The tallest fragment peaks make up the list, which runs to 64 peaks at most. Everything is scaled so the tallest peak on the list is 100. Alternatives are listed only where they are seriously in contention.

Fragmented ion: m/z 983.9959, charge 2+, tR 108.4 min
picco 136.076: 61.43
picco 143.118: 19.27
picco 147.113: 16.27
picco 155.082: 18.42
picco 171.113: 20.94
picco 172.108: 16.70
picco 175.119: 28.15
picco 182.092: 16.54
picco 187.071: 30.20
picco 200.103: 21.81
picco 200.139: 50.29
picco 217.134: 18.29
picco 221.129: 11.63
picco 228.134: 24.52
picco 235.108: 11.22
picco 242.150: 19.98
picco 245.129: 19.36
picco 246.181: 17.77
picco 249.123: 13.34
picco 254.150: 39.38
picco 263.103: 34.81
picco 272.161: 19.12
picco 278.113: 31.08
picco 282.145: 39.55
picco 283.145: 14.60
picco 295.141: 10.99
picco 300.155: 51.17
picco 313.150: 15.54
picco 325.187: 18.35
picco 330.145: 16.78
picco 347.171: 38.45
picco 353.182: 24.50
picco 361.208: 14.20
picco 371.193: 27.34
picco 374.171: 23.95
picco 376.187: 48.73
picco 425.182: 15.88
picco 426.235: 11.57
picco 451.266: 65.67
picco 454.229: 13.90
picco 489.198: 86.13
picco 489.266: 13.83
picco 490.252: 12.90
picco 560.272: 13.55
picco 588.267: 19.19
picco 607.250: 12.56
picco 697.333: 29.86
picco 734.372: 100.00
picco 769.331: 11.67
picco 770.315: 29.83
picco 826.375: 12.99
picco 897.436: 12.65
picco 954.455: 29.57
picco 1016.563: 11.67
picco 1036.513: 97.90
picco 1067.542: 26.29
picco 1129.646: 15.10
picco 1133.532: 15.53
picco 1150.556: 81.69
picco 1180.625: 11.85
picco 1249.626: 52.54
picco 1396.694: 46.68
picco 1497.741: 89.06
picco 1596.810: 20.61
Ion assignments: 175.12 = y1 +R, 451.27 = y3 +YI, 697.33 = y5 +MD, 826.38 = y6 +E, 1036.51 = y8 +PI, 1150.56 = y9 +N, 1249.63 = y10 +V, 1396.69 = y11 +F, 1497.74 = y12 +T, 1596.81 = y13 +V, 187.07 = b2 +EG, 300.16 = b3 +I, 371.19 = b4 +A, 1133.53 = y9-NH3, 282.15 = b3-H2O, 353.18 = b4-H2O, 272.16 = a3, 143.12 = internal GI-CO, 171.11 = internal GI, 221.13 = internal TF-CO, 242.15 = internal GIA, 249.12 = internal TF, 325.19 = internal NPI, 454.23 = internal NPIE, 489.20 = internal IEMD, 136.08 = imm Y
Likeliest peptide: EGIAVTFVNPIEMDYIR (90%)
Modified residues: none; Molecular formula: C89H139N21O27S; Calculated monoisotopic mass: 1965.9870 Da; Error: -5.0 ppm; Matched intensity: 53%; Organism: Staphylococcus aureus; Observed mass: 1965.977 Da; Order not fixed by the main ion series: E1-G2, P10-I11, M13-D14, Y15-I16

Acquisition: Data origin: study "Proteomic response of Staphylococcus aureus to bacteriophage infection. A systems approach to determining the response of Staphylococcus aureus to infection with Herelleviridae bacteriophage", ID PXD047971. organism=Staphylococcus aureus. Sample details: strain: SA191REV (sequence type 239); material: cells; medium: LB. Protein digestion was performed with trypsin. For these measurements the instrument was Q Exactive HF.